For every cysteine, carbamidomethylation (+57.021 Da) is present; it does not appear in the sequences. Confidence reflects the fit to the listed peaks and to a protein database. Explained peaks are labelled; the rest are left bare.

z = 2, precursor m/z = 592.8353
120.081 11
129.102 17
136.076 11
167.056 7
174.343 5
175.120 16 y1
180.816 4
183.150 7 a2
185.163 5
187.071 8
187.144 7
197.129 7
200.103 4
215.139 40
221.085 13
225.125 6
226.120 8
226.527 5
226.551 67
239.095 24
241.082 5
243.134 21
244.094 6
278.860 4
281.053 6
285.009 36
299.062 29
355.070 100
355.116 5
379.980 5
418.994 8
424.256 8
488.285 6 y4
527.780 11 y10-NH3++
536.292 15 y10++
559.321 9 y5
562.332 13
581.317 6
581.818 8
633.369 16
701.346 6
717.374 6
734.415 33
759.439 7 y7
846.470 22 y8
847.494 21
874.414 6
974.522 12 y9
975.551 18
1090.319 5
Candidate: LPQSSLAELAR
Conf.: 90%
Calculated monoisotopic mass: 1183.6561 Da
Share of listed intensity explained: 14%
Bond coverage: 7 of 10
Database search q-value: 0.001
Measured neutral mass: 1183.656 Da
Order taken from the database: S5-L6, E8-A10

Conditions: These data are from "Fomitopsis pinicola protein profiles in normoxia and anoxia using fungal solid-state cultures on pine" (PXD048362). The origin of the sample is Fomitopsis pinicola. Enzyme: trypsin. The mass spectrometer was Orbitrap Exploris 480.